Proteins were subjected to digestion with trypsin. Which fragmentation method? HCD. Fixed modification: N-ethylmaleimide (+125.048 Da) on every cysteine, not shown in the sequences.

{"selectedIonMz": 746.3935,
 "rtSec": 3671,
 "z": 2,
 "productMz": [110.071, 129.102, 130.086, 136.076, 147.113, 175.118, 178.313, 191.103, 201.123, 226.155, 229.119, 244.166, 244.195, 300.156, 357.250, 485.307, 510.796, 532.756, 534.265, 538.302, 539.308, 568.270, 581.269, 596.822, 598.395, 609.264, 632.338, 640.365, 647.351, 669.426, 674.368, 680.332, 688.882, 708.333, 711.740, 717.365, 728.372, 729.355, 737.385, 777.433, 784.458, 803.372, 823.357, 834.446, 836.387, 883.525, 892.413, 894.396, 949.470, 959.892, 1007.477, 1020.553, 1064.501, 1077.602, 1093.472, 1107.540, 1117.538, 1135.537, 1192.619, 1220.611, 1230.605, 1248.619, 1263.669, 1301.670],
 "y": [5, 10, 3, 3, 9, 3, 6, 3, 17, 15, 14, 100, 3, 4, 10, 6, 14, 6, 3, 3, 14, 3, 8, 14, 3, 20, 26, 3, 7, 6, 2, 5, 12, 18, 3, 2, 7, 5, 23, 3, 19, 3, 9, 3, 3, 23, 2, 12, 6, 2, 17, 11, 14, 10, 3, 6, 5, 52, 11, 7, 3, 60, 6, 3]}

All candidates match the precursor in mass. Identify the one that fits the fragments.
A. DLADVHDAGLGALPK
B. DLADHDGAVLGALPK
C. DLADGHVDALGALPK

Answer: C
Matched b and y ions: 21 for A, 21 for B and 28 for C.

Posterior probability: 0.99
Peak assignments: y1 (147.11), y2 (244.17), y3 (357.25), y5 (485.31), y6 (598.40), y7 (669.43), y8 (784.46), y9 (883.53), y10^2 (510.80), y11 (1077.60), y11^2 (539.31), y12 (1192.62), y12^2 (596.82), y13 (1263.67), y13^2 (632.34), y14^2 (688.88), b2 (229.12), b3 (300.16), b6 (609.26), b7 (708.33), b8 (823.36), b9 (894.40), b10 (1007.48), b11 (1064.50), b11^2 (532.76), b12 (1135.54), b12^2 (568.27), b13 (1248.62), y1-H2O (129.10), y1-NH3 (130.09), y2-H2O (226.16), b12-H2O (1117.54), b13-H2O (1230.61), a2 (201.12), a6 (581.27), a7 (680.33), a12 (1107.54), precursor-H2O^2 (737.39), Imm-H (110.07)